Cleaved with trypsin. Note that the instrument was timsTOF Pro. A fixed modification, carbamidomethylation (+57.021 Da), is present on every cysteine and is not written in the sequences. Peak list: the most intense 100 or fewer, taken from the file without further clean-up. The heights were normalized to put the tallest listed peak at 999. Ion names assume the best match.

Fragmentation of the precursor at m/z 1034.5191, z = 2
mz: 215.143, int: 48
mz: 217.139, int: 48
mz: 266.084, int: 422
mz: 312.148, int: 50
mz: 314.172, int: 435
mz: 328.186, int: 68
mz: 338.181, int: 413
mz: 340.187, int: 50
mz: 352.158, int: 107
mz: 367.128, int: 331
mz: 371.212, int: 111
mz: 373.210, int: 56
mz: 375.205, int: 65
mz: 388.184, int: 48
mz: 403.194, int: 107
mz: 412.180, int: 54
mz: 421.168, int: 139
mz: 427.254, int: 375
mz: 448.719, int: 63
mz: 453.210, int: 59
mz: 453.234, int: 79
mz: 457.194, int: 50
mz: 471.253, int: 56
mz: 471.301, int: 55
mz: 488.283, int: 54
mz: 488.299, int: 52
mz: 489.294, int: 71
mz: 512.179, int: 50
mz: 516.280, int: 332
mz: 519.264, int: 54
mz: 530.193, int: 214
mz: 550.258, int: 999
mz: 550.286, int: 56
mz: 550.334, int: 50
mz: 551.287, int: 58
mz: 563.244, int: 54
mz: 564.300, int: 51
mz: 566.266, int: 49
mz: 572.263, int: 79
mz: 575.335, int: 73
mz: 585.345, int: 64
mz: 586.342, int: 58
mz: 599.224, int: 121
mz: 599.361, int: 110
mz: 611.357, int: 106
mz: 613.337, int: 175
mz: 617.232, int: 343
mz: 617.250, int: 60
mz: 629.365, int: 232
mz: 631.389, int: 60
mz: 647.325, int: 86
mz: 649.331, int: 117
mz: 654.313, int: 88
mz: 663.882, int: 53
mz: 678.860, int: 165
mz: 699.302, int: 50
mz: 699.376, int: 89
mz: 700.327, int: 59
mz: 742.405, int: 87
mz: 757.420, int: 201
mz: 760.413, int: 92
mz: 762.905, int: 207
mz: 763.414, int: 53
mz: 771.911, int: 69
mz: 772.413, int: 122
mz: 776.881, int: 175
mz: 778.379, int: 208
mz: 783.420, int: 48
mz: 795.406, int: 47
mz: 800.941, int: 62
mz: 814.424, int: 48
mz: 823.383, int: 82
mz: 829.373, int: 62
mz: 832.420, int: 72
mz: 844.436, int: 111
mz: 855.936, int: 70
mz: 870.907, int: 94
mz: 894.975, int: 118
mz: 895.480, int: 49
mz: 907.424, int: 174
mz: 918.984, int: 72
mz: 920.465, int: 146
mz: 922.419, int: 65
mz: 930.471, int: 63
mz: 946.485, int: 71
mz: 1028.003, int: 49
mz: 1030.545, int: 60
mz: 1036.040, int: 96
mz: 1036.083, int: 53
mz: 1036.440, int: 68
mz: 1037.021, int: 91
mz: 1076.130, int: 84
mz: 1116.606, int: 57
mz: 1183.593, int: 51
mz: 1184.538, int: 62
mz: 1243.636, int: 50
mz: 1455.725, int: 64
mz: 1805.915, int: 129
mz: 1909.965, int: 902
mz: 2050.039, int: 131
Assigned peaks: 338.181 y2, 403.194 b4, 453.210 y3, 488.283 a5, 516.280 b5, 550.258 y4, 566.266 y9-NH3²⁺, 611.357 b6-H2O, 629.365 b6, 649.331 y5, 757.420 b7, 776.881 y12²⁺, 778.379 y6, 907.424 y7, 946.485 y15-H2O²⁺, 1909.965 y15
Possible peptides: {"ASPFLLQYIQEEVPDYR": "very high"}
Elemental formula: C96H142N22O29 | Monoisotopic mass: 2067.0313 Da | Backbone bonds with an ion: 11 of 16 | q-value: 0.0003 | Neutral mass: 2067.024 Da | Residues the ladder does not order: A1-S2, P3-F4, Y8-Q10, Y16-R17